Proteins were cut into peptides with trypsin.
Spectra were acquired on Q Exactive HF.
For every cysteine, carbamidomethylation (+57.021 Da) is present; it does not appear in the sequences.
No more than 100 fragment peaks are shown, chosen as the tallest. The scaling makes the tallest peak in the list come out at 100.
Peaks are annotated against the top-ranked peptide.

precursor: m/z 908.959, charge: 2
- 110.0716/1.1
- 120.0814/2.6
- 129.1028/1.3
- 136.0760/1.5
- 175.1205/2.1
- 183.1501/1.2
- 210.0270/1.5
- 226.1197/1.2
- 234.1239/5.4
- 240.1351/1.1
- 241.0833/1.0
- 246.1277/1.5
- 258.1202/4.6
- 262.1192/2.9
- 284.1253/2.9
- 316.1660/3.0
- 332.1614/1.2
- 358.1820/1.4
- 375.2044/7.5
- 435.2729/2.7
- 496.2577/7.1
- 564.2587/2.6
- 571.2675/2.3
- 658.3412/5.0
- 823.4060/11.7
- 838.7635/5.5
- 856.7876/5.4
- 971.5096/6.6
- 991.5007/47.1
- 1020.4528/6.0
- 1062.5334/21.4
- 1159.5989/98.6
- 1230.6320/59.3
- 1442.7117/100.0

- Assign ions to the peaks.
  m/z 175.12: y1
m/z 435.27: y3
m/z 823.41: y6
m/z 991.50: y8
m/z 496.26: y8++
m/z 1062.53: y9
m/z 1159.60: y10
m/z 1230.63: y11
m/z 1442.71: y13
m/z 262.12: b2
m/z 375.20: b3
m/z 358.18: b3-NH3
m/z 234.12: a2
m/z 240.14: internal APA
m/z 284.13: internal PDA
m/z 120.08: immonium F

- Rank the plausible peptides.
  #1 NFLPDAPAPALCDFLR - confident

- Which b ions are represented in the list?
  b2 and b3.

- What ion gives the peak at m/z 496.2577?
  The annotation at m/z 496.2577 is y8++, which stands for the last 8 residues (PALCDFLR), charge 2+.

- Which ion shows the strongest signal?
  At m/z 1442.7117 the ion is y13, which denotes the last 13 residues (PDAPAPALCDFLR), charge 1+.

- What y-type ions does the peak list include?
  y1, y3, y6, y8, y9, y10, y11 and y13.